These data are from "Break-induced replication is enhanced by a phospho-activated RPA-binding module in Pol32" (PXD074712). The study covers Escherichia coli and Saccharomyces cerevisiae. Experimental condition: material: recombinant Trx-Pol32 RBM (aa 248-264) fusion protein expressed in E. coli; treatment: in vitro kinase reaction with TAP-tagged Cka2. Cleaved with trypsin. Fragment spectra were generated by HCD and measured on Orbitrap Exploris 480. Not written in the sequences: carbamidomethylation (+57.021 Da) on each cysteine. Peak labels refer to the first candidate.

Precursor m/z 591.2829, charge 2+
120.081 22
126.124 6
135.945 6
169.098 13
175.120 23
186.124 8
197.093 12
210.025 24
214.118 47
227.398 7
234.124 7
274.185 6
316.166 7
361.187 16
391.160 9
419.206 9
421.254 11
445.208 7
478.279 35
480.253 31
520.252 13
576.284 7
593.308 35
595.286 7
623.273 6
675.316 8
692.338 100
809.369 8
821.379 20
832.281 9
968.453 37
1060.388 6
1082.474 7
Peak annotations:
175.120: y1
480.253: y4
595.286: y5
692.338: y6
821.379: y7
968.453: y8
1082.474: y9
214.118: b2
361.187: b3
675.316: y6-NH3
197.093: b2-NH3
186.124: a2
391.160: int(NFE)
120.081: F immonium
Rank 1: VNFEPDSAFR, 0.99
Modified residues: none
Calculated monoisotopic mass: 1180.5513 Da
Precursor error: -0.0 ppm
Protein match: Ribonuclease R (rnr, P21499)
Order taken from the database: S7-F9